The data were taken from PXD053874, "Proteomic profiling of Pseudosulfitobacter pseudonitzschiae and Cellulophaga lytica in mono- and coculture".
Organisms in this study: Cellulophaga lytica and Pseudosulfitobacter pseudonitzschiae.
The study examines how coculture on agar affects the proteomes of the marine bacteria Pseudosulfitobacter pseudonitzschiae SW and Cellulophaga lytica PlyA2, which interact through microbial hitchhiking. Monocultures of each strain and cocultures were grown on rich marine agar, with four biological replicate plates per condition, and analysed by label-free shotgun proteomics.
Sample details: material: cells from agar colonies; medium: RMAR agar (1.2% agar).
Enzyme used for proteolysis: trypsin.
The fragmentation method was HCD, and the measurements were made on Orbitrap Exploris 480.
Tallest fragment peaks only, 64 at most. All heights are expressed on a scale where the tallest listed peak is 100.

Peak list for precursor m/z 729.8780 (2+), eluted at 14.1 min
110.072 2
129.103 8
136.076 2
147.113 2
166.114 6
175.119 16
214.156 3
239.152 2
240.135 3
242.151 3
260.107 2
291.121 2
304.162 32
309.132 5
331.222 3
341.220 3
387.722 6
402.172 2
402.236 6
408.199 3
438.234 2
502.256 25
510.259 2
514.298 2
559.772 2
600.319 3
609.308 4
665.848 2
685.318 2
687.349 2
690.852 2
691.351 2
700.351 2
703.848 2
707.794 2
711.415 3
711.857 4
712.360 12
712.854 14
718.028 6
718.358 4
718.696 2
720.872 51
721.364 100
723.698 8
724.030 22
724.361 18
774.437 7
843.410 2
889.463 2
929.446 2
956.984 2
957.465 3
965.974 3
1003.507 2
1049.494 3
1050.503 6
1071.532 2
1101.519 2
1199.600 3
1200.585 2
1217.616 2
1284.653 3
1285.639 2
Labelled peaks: 175.119 [y(1)], 331.222 [y(2)], 774.437 [y(5)], 387.722 [y(5)++], 889.463 [y(6)], 1003.507 [y(7)], 502.256 [y(7)++], 559.772 [y(8)++], 1217.616 [y(9)], 609.308 [y(9)++], 665.848 [y(10)++], 242.151 [b(2)], 341.220 [b(3)], 685.318 [b(6)], 1284.653 [b(10)], 1101.519 [y(8)-NH3], 1199.600 [y(9)-H2O], 1200.585 [y(9)-NH3], 438.234 [b(4)-H2O], 214.156 [a(2)], 720.872 [prec-H2O++], 721.364 [prec-NH3++]
Putative peptide: QLVDNDEKWRR
Probability: 99%
Other candidates: none
Bonds covered: 8 of 10
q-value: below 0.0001
From protein: Peptidase M1 membrane alanine aminopeptidase (Celly_2536, F0RIK9)
Location: 417-427
Taxon: Cellulophaga lytica